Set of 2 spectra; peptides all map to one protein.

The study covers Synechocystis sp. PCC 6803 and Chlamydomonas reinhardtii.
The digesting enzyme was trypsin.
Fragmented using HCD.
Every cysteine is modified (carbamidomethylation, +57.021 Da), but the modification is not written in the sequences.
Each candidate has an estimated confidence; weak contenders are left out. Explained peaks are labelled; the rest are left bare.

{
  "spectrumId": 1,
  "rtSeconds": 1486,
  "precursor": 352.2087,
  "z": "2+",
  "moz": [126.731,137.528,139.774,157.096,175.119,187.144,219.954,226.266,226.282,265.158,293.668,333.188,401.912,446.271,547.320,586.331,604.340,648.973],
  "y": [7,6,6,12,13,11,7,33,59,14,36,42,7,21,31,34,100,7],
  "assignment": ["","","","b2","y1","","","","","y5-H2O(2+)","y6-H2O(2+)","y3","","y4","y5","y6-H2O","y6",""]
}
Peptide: VGTLSAR
ID confidence: 99%
Lower-ranked matches: n/a

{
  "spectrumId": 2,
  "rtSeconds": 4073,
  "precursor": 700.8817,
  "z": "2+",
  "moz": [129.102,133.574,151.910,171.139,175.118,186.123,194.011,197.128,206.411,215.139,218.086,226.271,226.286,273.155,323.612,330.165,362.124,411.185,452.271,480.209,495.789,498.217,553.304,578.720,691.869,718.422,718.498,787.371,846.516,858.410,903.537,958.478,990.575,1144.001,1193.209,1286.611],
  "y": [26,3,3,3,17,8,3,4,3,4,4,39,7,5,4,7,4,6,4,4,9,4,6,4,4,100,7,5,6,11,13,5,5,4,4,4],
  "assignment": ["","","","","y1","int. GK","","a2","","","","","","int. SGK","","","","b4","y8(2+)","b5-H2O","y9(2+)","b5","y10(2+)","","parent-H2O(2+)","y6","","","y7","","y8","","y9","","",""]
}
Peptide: [Gln->pyro-Glu]-QLADSGKPYAIVR
ID confidence: 99%
Lower-ranked matches: n/a

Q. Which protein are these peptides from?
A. Uncharacterized protein (CHLRE_02g081250v5, A0A2K3E0L8, Chlamydomonas reinhardtii).

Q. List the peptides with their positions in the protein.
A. QLADSGKPYAIVR (237-249), VGTLSAR (416-422).

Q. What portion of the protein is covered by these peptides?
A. Covered: 20 of 763 residues = 3%.